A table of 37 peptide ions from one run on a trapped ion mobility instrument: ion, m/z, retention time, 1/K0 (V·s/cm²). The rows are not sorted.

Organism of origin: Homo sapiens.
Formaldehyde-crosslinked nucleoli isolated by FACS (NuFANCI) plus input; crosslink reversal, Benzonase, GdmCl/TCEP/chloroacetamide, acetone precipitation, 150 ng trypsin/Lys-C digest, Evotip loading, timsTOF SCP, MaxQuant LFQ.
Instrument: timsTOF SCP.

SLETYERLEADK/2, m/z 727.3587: 24.6 min, 1/K0 1.016
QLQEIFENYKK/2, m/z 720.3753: 30.5 min, 1/K0 1.033
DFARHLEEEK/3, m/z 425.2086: 16.7 min, 1/K0 0.743
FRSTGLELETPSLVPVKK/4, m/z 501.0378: 38.4 min, 1/K0 0.807
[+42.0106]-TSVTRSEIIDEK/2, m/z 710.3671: 25.8 min, 1/K0 1.017
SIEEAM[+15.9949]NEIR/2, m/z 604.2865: 31.3 min, 1/K0 0.908
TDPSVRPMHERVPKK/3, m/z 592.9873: 11.9 min, 1/K0 0.839
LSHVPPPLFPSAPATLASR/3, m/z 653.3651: 41.8 min, 1/K0 0.850
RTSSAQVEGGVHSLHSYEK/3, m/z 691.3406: 16.0 min, 1/K0 0.999
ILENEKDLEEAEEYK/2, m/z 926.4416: 28.0 min, 1/K0 1.180
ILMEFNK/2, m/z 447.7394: 30.6 min, 1/K0 0.773
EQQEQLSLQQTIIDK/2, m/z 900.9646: 35.9 min, 1/K0 1.115
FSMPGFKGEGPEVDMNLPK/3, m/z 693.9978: 43.6 min, 1/K0 0.895
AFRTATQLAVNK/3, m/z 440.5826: 21.0 min, 1/K0 0.752
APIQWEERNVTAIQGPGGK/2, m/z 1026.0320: 32.4 min, 1/K0 1.187
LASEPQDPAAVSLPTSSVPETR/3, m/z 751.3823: 36.2 min, 1/K0 1.056
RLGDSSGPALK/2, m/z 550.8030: 15.5 min, 1/K0 0.887
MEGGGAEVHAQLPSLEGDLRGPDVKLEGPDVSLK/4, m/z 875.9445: 43.3 min, 1/K0 1.047
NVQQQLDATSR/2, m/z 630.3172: 16.9 min, 1/K0 0.915
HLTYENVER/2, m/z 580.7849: 15.8 min, 1/K0 0.915
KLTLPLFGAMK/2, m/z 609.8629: 46.1 min, 1/K0 0.955
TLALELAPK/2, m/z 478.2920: 35.6 min, 1/K0 0.826
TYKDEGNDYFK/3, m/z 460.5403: 18.2 min, 1/K0 0.779
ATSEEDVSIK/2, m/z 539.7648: 16.0 min, 1/K0 0.853
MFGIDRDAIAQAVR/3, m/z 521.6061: 39.3 min, 1/K0 0.808
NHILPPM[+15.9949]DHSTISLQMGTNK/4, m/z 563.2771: 36.1 min, 1/K0 0.833
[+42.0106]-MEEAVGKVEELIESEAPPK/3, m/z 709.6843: 62.6 min, 1/K0 0.949
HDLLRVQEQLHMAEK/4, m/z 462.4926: 28.4 min, 1/K0 0.757
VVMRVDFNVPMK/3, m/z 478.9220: 38.9 min, 1/K0 0.804
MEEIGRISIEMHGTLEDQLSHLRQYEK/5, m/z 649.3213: 46.1 min, 1/K0 0.869
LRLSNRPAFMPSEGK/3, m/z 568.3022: 27.1 min, 1/K0 0.844
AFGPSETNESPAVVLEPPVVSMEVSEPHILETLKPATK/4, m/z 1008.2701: 55.7 min, 1/K0 1.169
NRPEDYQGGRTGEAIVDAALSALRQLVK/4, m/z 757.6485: 62.7 min, 1/K0 1.005
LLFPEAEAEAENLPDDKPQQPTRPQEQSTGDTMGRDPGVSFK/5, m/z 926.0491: 39.5 min, 1/K0 1.117
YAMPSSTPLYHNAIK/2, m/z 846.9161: 30.9 min, 1/K0 1.092
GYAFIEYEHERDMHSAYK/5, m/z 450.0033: 27.2 min, 1/K0 0.776
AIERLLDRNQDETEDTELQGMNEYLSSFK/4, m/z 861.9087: 46.5 min, 1/K0 1.029